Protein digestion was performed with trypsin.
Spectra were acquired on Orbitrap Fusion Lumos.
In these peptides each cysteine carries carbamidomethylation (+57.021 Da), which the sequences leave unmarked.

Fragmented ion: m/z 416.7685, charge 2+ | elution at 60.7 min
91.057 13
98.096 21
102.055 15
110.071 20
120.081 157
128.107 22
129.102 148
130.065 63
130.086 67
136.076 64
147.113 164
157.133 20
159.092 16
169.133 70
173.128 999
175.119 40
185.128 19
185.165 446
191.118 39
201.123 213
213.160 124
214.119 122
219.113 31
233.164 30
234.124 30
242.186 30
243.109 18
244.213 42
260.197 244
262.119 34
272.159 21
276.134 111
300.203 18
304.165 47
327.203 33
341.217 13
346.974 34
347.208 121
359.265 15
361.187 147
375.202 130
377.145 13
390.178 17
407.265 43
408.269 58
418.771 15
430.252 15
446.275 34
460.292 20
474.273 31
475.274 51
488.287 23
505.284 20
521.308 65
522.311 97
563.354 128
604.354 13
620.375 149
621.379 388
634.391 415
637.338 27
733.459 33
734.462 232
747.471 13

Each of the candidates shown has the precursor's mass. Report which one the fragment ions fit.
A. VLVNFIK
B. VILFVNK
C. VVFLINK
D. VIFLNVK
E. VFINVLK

The peptide is VLVNFIK (A).

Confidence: secure, 99%
Fragment annotation: {"185.165": "a2", "260.197": "y2", "147.113": "y1", "120.081": "Imm-F", "620.375": "y5", "129.102": "y1-H2O", "361.187": "int VNF", "375.202": "int NFI", "213.160": "b2", "130.086": "y1-NH3", "521.308": "y4", "407.265": "y3", "327.203": "int LVN", "733.459": "y6", "474.273": "int LVNF", "242.186": "y2-H2O"}